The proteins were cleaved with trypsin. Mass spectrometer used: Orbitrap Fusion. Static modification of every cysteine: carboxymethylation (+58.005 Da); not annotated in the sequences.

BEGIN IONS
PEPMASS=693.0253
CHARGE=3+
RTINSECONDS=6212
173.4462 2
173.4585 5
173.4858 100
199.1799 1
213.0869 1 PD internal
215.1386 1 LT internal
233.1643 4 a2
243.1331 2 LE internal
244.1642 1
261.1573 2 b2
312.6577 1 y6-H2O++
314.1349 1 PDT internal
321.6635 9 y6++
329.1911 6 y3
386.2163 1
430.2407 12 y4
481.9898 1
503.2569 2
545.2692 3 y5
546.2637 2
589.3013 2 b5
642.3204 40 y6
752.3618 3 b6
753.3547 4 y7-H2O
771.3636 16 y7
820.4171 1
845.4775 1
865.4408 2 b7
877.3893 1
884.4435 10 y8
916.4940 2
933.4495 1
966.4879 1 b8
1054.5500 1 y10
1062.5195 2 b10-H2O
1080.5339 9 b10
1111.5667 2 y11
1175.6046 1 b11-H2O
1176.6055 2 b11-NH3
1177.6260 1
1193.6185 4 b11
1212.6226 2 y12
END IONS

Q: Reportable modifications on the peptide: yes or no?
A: No modification to report.

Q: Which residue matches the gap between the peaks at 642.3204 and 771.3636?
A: Gap of 129.0432 observed, consistent with residue mass 129.0426 for glutamate (E).

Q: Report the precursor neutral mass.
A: Take the m/z, subtract 1.00728, multiply what remains by 3, and you get 2076.054 Da.

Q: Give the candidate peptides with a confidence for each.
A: FLEAQYLTGGLIEPDTPGR - 99%

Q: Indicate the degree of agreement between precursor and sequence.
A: m/z calculated: 693.0249. Resulting error: +0.6 ppm.

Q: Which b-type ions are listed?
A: b2, b5, b6, b7, b8, b10 and b11.

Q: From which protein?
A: Plectin (A0A8D0NHE9), residues 5146 to 5164 (not unique: other genes encoding it, 29).

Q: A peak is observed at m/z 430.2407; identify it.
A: That peak, m/z 430.2407, is y4: the last 4 residues (TPGR), charge 1+.